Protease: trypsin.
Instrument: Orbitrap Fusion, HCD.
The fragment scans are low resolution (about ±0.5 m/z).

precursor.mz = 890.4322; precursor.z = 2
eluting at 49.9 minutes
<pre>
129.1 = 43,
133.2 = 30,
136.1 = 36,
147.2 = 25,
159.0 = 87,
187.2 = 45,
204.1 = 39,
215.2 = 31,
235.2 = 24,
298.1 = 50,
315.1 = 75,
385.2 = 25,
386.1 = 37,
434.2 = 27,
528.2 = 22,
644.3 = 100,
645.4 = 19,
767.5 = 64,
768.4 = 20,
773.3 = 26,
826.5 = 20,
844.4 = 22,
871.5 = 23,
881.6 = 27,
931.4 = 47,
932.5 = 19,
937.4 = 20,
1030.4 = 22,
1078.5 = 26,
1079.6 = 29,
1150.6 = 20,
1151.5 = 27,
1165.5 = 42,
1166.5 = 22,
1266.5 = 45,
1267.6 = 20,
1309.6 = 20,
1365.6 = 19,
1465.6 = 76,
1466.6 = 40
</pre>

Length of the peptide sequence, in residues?
16 residues in total.

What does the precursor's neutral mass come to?
1778.850 Da [(m/z − 1.00728) × 2].

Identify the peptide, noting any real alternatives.
1. WQAQTSFSAEPLTGEK | 0.99

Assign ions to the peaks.
147.2: y1
434.2: y4
644.3: y6
773.3: y7
844.4: y8
931.4: y9
1078.5: y10
1165.5: y11
1266.5: y12
1465.6: y14
315.1: b2
386.1: b3
129.1: y1-H2O
298.1: b2-NH3
881.6: p-H2O²⁺
645.4: y6 M+1
932.5: y9 M+1
1166.5: y11 M+1
1267.6: y12 M+1
1466.6: y14 M+1

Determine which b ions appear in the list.
b2 and b3.

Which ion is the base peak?
You are looking at y6 at m/z 644.3, which corresponds to the last 6 residues (PLTGEK), charge 1+.